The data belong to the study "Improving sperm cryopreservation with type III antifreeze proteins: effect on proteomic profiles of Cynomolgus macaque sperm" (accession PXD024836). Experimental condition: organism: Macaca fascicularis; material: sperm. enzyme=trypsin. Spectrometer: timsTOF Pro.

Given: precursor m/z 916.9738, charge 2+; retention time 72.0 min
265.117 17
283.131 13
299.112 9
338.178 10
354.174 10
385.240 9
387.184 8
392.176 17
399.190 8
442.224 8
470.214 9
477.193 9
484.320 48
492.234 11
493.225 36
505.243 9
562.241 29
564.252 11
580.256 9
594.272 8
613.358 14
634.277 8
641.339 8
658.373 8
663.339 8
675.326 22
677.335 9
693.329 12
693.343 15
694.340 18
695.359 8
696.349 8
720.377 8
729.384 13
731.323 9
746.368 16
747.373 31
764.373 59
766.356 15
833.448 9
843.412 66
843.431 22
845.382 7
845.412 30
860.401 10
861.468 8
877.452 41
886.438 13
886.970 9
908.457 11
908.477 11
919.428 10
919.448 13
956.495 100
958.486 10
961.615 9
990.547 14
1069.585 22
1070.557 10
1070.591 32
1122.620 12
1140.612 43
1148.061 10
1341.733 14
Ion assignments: 484.32 is y4, 613.36 is y5 +E, 843.41 is y7 +DD, 956.50 is y8 +L, 1069.59 is y9 +I, 1140.61 is y10 +A, 265.12 is b2 +TY, 493.23 is b4 +IN[Deamidated], 580.26 is b5 +S, 693.34 is b6 +L, 764.37 is b7 +A, 877.45 is b8 +I, 990.55 is b9 +L, 1122.62 is y10-H2O, 562.24 is b5-H2O, 675.33 is b6-H2O, 746.37 is b7-H2O, 908.48 is precursor-NH3 2+, 385.24 is internal SLAI, 387.18 is internal N[Deamidated]SLA, 392.18 is internal YIN[Deamidated]
Ranked matches:
1. TYIN[Deamidated]SLAILDDEPVIR [probable]
Modified residues: deamidation on N4; Molecular formula: C82H133N19O28; Theoretical neutral mass: 1831.9567 Da; Precursor error: -12.9 ppm; Intensity explained: 55%; Precursor neutral mass: 1831.933 Da; Stretches of unproven order: T1-Y2, I3-N4, P13-R16